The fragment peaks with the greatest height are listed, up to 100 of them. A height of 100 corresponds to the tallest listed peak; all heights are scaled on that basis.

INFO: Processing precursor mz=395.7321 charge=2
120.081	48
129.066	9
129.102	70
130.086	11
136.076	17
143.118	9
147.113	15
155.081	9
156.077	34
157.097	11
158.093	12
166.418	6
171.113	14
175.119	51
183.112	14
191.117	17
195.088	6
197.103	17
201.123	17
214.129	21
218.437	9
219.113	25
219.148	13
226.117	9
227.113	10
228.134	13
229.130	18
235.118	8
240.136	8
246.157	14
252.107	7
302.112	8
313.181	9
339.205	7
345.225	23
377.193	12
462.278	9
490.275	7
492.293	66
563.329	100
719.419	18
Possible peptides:
* AGVAFVAR: 0.99
Elemental formula: C36H59N11O9
Error: -0.1 ppm
Neutral mass: 789.450 Da
Peptide ends: one end was not made by the enzyme
Stretches of unproven order: none
What each peak is:
m/z 120.081: imm F
m/z 129.066: b2
m/z 129.102: GV-CO internal
m/z 143.118: VA-CO internal
m/z 157.097: GV internal
m/z 158.093: y1-NH3
m/z 171.113: VA internal
m/z 175.119: y1
m/z 191.117: AF-CO internal
m/z 219.113: AF internal
m/z 228.134: b3
m/z 229.130: y2-NH3
m/z 246.157: y2
m/z 345.225: y3
m/z 492.293: y4
m/z 563.329: y5
m/z 719.419: y7

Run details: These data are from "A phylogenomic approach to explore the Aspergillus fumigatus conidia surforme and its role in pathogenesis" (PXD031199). Recorded for this sample: material: conidial surface peptides (trypsin shaving); medium: potato dextrose agar. Peptides were generated by digestion with trypsin. The instrument was Q Exactive HF.